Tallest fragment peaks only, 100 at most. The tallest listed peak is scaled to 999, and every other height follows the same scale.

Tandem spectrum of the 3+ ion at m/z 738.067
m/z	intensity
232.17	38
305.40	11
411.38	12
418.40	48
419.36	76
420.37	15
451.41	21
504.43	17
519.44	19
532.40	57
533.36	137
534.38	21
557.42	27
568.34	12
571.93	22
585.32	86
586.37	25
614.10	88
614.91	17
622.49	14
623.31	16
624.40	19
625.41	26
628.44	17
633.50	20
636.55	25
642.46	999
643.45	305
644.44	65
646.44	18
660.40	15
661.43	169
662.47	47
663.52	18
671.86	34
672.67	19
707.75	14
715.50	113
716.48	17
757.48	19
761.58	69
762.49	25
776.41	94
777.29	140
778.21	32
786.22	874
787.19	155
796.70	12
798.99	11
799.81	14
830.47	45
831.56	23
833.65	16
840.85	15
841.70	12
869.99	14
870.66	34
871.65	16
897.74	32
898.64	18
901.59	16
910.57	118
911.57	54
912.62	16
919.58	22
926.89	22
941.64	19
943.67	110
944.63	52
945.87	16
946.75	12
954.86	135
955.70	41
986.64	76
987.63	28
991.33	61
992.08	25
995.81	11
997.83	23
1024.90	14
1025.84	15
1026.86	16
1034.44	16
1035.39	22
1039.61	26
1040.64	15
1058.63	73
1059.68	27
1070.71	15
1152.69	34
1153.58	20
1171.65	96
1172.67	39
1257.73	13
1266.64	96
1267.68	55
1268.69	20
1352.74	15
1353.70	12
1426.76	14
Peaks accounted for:
232.17: y2
419.36: b1
420.37: b1 13C
532.40: b2
571.93: b7²⁺
614.10: y11²⁺
625.41: y6-NH3
633.50: a3
636.55: b8²⁺
642.46: y6
643.45: y6 13C
661.43: b3
776.41: y14²⁺
777.29: b11-H2O²⁺
786.22: b11²⁺
897.74: y16²⁺
986.64: b6
987.63: b6 13C
991.33: b15²⁺
Proposed peptides:
1. (itraq8)-NLEPLDREAIDPALEGR (99%)
Modified residues: an iTRAQ 8-plex tag on the N-terminus
Chemical formula: C88[13C]7H158N27[15N]O32
Monoisotopic mass: 2211.1802 Da
Intensity explained: 53%
Bond coverage: 8 of 16
Observed mass: 2211.179 Da

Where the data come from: The material is from Rattus rattus. The peptides come from proteins digested with trypsin. How were the spectra acquired? On LTQ Orbitrap Velos, using CID. MS2 resolution: low (0.5 m/z tolerance).